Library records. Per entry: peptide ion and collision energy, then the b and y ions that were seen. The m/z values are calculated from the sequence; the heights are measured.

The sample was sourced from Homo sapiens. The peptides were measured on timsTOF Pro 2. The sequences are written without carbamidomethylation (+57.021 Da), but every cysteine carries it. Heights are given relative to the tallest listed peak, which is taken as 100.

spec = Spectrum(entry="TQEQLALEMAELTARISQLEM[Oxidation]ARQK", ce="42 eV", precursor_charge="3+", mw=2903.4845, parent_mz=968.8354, mz=np.array([359.156, 487.215, 510.269, 600.299, 671.336, 688.377, 723.896, 778.388, 784.420, 895.483, 913.463, 931.002, 996.522, 1019.530, 1044.503, 1061.043, 1064.059, 1115.540, 1117.585, 1153.104, 1202.098, 1209.646, 1244.583, 1273.675, 1338.196]), height=np.array([79, 93, 93, 69, 100, 99, 75, 57, 67, 96, 44, 61, 93, 58, 70, 74, 86, 32, 67, 75, 58, 26, 64, 43, 96]), assignment=["b3", "b4", "y8(2+)", "b5", "b6", "y11(2+)", "y12(2+)", "y6", "b7", "y15(2+)", "b8", "y16(2+)", "y17(2+)", "y8", "b9", "y18(2+)", "b19(2+)", "b10", "y19(2+)", "y20(2+)", "b21(2+)", "y21(2+)", "b11", "y22(2+)", "y23(2+)"])

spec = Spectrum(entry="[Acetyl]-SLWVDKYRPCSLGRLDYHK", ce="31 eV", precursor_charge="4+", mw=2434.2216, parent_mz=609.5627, mz=np.array([243.134, 429.213, 447.235, 528.282, 545.788, 673.338, 674.329, 675.346, 717.845, 771.404, 832.920, 888.469, 954.481, 1004.015, 1090.568]), height=np.array([100, 6, 65, 65, 66, 13, 25, 47, 50, 53, 89, 30, 62, 49, 20]), assignment=["b2", "b3", "y3", "b4", "b8(2+)", "y11(2+)", "b10(2+)", "y5", "b11(2+)", "b6", "y13(2+)", "y7", "y15(2+)", "y16(2+)", "b8"])

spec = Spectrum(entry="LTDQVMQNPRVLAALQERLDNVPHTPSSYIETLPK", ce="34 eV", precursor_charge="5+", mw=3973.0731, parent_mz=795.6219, mz=np.array([147.113, 458.225, 458.297, 557.293, 567.806, 592.298, 641.832, 686.859, 688.333, 700.424, 735.385, 784.920, 816.392, 841.941, 863.487, 950.519, 1134.604, 1235.652, 1253.166]), height=np.array([5, 59, 55, 47, 86, 72, 43, 100, 62, 59, 40, 77, 33, 43, 5, 67, 65, 30, 56]), assignment=["y1", "b4", "y4", "b5", "y10(2+)", "b10(2+)", "b11(2+)", "y12(2+)", "b6", "y6", "y13(2+)", "y14(2+)", "b7", "y15(2+)", "y7", "y8", "y10", "y11", "b22(2+)"])